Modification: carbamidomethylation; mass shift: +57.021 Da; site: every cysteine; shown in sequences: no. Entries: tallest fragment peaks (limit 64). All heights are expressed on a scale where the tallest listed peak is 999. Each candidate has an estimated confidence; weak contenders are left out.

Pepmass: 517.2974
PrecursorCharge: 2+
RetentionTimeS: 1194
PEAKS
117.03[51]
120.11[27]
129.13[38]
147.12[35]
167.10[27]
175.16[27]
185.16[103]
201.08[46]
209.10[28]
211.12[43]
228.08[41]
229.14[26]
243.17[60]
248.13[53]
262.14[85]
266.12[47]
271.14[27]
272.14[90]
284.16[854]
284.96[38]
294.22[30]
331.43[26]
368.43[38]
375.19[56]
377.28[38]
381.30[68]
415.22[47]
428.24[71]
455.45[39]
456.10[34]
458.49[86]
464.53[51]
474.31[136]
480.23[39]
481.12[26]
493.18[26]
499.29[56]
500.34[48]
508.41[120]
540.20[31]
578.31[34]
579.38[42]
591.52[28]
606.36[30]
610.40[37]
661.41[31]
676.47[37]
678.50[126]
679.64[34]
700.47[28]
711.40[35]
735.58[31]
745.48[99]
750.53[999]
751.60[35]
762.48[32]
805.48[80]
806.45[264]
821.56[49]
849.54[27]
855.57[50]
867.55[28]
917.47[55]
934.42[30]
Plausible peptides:
- NLKSYRPR - 99%
Error: -2.5 ppm
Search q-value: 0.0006
Precursor neutral mass: 1032.580 Da
Order not fixed by the main ion series: N1-L2, S4-Y5
Annotated peaks:
806.45 → y6
678.50 → y5
508.41 → precursor-H2O 2+
745.48 → b6-NH3
272.14 → y2
428.24 → y3
211.12 → b2-NH3
228.08 → b2
679.64 → y5 M+1
762.48 → b6
661.41 → y5-NH3
606.36 → b5
175.16 → y1

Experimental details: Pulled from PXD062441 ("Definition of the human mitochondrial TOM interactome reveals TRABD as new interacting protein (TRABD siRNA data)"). Species of origin: Homo sapiens. Experimental condition: strain: HEK293 Flp-In T-REx; material: whole cell lysate; medium: SILAC DMEM high glucose with 10% dialyzed FBS; time: 72 h after siRNA transfection; silac mix: TRABD siRNA versus non-targeting siRNA. The digesting enzyme was trypsin. Instrument: Orbitrap Ascend, HCD. MS2 resolution: low (0.5 m/z tolerance).